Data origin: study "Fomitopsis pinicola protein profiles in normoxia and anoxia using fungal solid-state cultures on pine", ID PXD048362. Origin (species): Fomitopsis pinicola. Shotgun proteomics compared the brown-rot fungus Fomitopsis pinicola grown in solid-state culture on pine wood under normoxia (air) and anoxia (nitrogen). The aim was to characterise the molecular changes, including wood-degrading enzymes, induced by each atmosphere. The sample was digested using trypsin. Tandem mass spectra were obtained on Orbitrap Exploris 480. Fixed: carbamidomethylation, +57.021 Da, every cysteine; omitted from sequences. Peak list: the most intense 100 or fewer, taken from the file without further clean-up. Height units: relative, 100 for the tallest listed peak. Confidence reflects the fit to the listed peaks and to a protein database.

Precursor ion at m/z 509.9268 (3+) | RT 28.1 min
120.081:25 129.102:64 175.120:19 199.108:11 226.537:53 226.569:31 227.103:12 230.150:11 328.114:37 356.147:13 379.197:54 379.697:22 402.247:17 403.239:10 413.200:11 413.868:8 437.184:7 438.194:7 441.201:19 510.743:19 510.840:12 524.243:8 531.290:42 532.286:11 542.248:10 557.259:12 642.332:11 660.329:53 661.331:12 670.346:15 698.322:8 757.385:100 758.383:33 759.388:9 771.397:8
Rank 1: TKPDDLTPEEINR (prob. 99%)
PTMs: none
Precursor error: +0.6 ppm
Protein match: C-1-tetrahydrofolate synthase, cytoplasmic (FOMPIDRAFT_1126251, S8DZW3)
Protein positions: 508-520
Observed mass: 1526.759 Da
Order not fixed by the main ion series: T1-K2, P3-D5, I11-N12
Peaks accounted for:
175.12: y1 +R
402.25: y3 +IN
531.29: y4 +E
660.33: y5 +E
757.39: y6 +P
379.20: y6^2+
230.15: b2 +TK
557.26: b5 +PDD
670.35: b6 +L
771.40: b7 +T
199.11: int TP
227.10: int PE
328.11: int PDD
356.15: int PEE
441.20: int PDDL
542.25: int PDDLT
379.70: y6^2+ 13C
661.33: y5 13C
758.38: y6 13C
759.39: y6 13C2